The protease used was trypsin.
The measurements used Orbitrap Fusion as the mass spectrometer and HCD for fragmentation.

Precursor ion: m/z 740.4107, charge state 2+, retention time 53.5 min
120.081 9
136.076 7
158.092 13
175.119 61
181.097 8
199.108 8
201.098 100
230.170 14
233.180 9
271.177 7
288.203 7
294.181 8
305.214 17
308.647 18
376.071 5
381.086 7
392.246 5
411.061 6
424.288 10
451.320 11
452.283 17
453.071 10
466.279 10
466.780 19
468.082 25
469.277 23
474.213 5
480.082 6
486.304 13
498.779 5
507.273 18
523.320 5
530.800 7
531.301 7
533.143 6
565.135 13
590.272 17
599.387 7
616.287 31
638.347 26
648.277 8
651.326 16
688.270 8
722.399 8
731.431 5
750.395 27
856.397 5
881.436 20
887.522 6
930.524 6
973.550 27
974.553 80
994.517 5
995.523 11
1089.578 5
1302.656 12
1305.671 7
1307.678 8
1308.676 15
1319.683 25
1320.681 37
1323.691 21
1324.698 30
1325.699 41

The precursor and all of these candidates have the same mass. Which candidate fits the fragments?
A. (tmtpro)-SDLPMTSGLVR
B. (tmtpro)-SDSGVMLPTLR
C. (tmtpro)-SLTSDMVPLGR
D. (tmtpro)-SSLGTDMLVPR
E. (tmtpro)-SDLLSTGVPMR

Option B, (tmtpro)-SDSGVMLPTLR. b and y ions that find a matching peak: 4 for A, 11 for B, 3 for C, 2 for D and 4 for E.

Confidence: confident, 99%
Peak labels:
y1-NH3	158.092
y1	175.119
y2-NH3	271.177
y2	288.203
tag ion	305.214
b1	392.246
y4-NH3	469.277
y4	486.304
b2	507.273
y5	599.387
b4	651.326
a5	722.399
b5	750.395
b6	881.436
y9	973.550
b7	994.517